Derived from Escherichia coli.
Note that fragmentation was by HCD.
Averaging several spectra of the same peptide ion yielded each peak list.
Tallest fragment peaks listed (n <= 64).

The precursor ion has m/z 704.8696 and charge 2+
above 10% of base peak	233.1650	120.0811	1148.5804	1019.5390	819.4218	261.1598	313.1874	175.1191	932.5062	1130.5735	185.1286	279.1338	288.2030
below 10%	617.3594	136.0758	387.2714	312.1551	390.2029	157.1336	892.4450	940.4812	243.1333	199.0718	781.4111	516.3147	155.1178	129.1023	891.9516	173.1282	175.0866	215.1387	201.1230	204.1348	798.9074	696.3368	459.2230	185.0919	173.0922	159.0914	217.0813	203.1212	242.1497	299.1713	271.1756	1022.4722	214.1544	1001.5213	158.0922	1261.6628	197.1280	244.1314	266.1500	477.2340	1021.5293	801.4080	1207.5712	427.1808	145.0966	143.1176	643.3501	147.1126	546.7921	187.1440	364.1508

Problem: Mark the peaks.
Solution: 175.1191 y1 +R; 288.2030 y2 +I; 387.2714 y3 +V; 516.3147 y4 +E; 617.3594 y5 +T; 819.4218 y7 +DS; 932.5062 y8 +L; 1019.5390 y9 +S; 1148.5804 y10 +E; 1261.6628 y11 +L; 261.1598 b2 +FL; 390.2029 b3 +E; 477.2340 b4 +S; 1022.4722 b9; 158.0922 y1-NH3; 271.1756 y2-NH3; 801.4080 y7-H2O; 1001.5213 y9-H2O; 1130.5735 y10-H2O; 459.2230 b4-H2O; 233.1650 a2; 173.1282 int(SL-CO); 199.0718 int(ES-H2O); 201.1230 int(SL); 215.1387 int(LE-CO); 217.0813 int(ES); 243.1333 int(LE); 120.0811 immonium F

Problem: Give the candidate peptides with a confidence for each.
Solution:
  FLESLDSTEVIR, 99%

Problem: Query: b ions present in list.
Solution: b2, b3, b4 and b9.

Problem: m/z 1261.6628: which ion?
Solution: m/z 1261.6628 is y11: the last 11 residues (LESLDSTEVIR), charge 1+.